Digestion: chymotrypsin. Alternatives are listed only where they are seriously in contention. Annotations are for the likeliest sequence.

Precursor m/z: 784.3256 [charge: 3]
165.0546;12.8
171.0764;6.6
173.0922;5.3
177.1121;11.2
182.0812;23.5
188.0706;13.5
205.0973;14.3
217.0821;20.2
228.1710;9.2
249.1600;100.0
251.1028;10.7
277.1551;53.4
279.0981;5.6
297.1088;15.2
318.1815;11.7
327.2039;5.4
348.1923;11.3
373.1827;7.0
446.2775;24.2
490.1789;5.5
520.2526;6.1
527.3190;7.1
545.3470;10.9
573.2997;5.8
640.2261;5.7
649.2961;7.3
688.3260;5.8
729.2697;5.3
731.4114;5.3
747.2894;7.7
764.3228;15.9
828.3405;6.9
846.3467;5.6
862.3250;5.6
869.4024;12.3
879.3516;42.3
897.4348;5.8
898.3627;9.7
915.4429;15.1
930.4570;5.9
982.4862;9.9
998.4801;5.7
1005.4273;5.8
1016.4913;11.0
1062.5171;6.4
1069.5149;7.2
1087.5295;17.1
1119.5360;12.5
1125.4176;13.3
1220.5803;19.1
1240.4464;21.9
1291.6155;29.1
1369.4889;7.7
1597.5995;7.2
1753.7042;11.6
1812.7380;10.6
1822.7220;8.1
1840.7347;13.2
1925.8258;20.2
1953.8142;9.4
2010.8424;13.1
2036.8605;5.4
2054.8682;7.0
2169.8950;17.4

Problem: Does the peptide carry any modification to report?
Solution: No reportable modification.

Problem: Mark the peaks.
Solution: y1+ at 182.0812, y2+ at 297.1088, y7+ at 869.4024, y8+ at 982.4862, b3+ at 373.1827, b4+ at 520.2526, b5+ at 649.2961, b6+ at 764.3228, b7+ at 879.3516, b9+ at 1125.4176, b10+ at 1240.4464, b11+ at 1369.4889, b13+ at 1597.5995, b14+ at 1753.7042, b15+ at 1840.7347, b16+ at 1953.8142, b17+ at 2054.8682, b18+ at 2169.8950, y2-H2O+ at 279.0981, b6-NH3+ at 747.2894, b7-NH3+ at 862.3250, b15-H2O+ at 1822.7220, b17-H2O+ at 2036.8605, a15+ at 1812.7380, a16+ at 1925.8258

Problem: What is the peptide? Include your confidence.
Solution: RSEFEDDMDDELDRSITDY
Confidence: secure

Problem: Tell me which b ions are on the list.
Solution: b3, b4, b5, b6, b7, b9, b10, b11, b13, b14, b15, b16, b17 and b18.

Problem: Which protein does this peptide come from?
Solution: E2F-associated phosphoprotein (CELE_F48E8.2, Q09395), residues 84 to 102.

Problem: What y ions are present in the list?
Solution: y1, y2, y7 and y8.

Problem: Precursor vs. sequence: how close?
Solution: The m/z should be 784.3254 in theory, so the error is +0.3 ppm.